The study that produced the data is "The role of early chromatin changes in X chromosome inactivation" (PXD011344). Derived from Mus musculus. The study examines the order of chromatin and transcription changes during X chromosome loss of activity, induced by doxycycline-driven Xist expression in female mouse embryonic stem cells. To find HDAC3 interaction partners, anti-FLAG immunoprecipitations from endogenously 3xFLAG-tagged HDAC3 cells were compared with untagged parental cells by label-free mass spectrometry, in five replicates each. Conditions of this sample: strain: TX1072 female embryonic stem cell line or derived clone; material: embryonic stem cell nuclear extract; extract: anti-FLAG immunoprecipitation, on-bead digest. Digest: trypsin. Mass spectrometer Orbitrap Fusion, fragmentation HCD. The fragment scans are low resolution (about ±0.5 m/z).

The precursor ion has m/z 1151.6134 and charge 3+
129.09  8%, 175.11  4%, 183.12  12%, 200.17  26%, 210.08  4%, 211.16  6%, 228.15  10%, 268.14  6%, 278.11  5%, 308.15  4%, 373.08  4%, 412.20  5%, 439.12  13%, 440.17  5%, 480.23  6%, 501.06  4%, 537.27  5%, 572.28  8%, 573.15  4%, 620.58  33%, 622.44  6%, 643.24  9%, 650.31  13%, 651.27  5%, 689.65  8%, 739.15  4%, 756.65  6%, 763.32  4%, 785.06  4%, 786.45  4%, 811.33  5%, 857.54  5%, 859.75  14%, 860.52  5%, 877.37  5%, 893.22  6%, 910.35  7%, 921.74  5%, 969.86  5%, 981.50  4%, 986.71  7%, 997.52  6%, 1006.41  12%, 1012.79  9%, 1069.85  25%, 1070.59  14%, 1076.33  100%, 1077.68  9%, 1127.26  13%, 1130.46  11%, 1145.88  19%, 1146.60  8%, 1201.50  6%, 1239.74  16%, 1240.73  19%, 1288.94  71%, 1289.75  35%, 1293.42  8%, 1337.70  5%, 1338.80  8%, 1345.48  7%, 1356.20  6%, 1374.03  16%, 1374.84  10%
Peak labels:
175.11 → y1 +R
857.54 → y6
1239.74 → y10
620.58 → y10 2+
643.24 → y17 3+
1012.79 → y18 2+ +P
1069.85 → y20 2+ +GG
1288.94 → y24 2+
1345.48 → y25 2+ +L
1374.03 → y26 2+ +G
1076.33 → y31 3+
228.15 → b2 +QV
877.37 → b9
1337.70 → y11-NH3
210.08 → b2-H2O
211.16 → b2-NH3
308.15 → b3-NH3
1070.59 → b11-NH3
200.17 → a2
1127.26 → y21 2+ or b24-H2O 2+
1145.88 → prec-H2O 3+
Leading candidate: QVPLGPDGLPLLDGGPPLGSFADGPLDRHYLLR
Estimated confidence: 90%
Formula: C158H246N42O45; Precursor mass error: -2.0 ppm; Intensity explained: 54%; Cleavages seen: 10 of 32; Protein: Splicing regulator ARVCF (Arvcf, P98203); Location: 139-171; Protein's organism: Mus musculus